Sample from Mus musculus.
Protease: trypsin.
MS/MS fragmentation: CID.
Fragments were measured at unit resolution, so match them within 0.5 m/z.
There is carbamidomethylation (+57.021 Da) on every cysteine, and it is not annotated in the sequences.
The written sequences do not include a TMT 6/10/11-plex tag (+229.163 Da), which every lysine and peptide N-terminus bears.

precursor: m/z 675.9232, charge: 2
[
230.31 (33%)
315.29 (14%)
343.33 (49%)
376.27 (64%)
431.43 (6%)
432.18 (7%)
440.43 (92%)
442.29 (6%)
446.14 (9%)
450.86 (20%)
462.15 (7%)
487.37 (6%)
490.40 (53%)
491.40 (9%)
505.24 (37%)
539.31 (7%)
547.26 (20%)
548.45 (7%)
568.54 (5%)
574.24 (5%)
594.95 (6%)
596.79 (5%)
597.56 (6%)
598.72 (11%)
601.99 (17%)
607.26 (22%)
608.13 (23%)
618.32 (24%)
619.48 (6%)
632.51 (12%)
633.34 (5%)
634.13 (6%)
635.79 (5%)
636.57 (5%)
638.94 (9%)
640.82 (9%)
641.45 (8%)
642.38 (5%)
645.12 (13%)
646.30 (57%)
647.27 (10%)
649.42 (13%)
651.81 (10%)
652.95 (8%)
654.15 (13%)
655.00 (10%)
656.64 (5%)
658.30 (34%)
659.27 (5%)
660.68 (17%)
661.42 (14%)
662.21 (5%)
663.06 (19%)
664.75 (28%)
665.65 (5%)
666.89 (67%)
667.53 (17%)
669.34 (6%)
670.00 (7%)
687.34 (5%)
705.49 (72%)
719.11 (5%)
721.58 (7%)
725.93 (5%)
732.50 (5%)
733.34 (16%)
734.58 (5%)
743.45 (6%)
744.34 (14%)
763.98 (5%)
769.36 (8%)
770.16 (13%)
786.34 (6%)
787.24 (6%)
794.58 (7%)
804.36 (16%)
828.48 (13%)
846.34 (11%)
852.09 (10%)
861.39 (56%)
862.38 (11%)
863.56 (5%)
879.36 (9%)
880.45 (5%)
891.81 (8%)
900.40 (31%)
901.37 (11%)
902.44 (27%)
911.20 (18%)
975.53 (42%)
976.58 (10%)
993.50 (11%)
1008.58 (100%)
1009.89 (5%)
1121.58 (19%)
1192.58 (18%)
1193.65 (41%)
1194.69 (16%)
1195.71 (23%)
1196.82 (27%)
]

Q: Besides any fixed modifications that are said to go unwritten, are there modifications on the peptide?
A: No, nothing to report.

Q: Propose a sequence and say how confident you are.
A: LFGVSLEK
Probability: 0.99
Next best: none found

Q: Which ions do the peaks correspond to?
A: 376.27 (y1) | 505.24 (y2) | 618.32 (y3) | 705.49 (y4) | 804.36 (y5) | 861.39 (y6) | 431.43 (y6^2+) | 1008.58 (y7) | 343.33 (b1) | 490.40 (b2) | 547.26 (b3) | 646.30 (b4) | 733.34 (b5) | 975.53 (b7) | 487.37 (y2-H2O) | 687.34 (y4-H2O) | 828.48 (b6-H2O) | 315.29 (a1) | 666.89 (parent-H2O^2+) | 491.40 (b2 isotope) | 548.45 (b3 isotope) | 619.48 (y3 isotope) | 647.27 (b4 isotope) | 862.38 (y6 isotope) | 976.58 (b7 isotope)

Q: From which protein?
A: Thioredoxin reductase 3 (Txnrd3, Q99MD6), residues 510 to 517.

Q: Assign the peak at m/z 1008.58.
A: It is y7 at m/z 1008.58: the last 7 residues (FGVSLEK), charge 1+.